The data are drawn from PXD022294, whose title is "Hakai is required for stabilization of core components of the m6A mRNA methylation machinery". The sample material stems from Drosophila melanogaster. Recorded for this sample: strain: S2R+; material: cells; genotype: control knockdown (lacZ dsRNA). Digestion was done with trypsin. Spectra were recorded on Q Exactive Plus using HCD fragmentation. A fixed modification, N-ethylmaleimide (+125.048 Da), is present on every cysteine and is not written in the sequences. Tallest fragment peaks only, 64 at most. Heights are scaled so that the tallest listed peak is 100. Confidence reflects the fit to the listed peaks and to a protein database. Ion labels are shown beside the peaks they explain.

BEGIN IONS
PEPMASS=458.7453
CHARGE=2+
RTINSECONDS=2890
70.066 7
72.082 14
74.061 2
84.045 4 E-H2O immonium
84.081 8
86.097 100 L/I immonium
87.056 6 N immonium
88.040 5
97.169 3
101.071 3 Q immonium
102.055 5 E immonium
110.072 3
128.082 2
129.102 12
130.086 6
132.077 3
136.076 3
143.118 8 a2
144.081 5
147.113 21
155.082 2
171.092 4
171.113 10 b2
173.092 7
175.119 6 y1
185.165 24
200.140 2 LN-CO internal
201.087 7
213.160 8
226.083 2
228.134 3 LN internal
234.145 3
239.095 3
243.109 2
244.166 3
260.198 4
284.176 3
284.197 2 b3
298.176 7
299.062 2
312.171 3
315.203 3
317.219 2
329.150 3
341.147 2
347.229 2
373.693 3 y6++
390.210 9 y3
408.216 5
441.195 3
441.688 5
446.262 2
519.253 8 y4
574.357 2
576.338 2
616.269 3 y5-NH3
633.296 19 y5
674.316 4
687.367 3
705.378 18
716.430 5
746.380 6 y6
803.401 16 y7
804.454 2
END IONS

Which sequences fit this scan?
1. LGLNESQR (firm, 99%)

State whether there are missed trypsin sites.
Missed sites: 0.